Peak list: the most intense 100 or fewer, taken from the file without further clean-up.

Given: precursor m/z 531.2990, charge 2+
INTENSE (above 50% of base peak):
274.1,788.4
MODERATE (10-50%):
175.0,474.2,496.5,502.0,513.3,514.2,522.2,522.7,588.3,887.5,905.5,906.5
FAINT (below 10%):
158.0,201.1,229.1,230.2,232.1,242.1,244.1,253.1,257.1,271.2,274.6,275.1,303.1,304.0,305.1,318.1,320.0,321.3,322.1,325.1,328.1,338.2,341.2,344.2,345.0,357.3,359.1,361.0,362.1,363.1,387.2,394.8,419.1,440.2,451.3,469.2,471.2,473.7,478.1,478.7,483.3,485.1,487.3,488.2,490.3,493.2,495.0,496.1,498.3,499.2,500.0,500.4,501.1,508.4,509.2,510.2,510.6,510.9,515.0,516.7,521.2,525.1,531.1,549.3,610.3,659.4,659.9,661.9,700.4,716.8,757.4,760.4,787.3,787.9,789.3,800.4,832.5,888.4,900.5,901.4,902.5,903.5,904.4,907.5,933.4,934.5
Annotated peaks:
y1 175.0
y2-NH3 257.1
y2 274.1
b1 362.1
b1 13C 363.1
y4 474.2
parent-H2O++ 522.7
b3 588.3
b4 659.4
y6 700.4
b5 788.4
b5 13C 789.3
b6 887.5
b6 13C 888.4
Candidate: (+304.21)-GPEAEVR [near certain]
Calculated mass: 1060.5838 Da
Intensity explained: 40%
Bond coverage: 5 of 6
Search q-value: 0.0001
Source protein: Putative secreted alkaline phosphatase (KY5_2046, A0A291Q6J6)
Position in protein: 59-65
Organism: Streptomyces formicae

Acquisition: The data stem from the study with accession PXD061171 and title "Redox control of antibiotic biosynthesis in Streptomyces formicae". The sample was sourced from Streptomyces formicae. Conditions of this sample: material: whole-cell biomass; medium: SFM agar; time: 5 days growth. The enzyme used for digestion was trypsin. The spectra come from Orbitrap Eclipse, and fragmentation was by CID. Fragment m/z values are accurate only to about 0.5.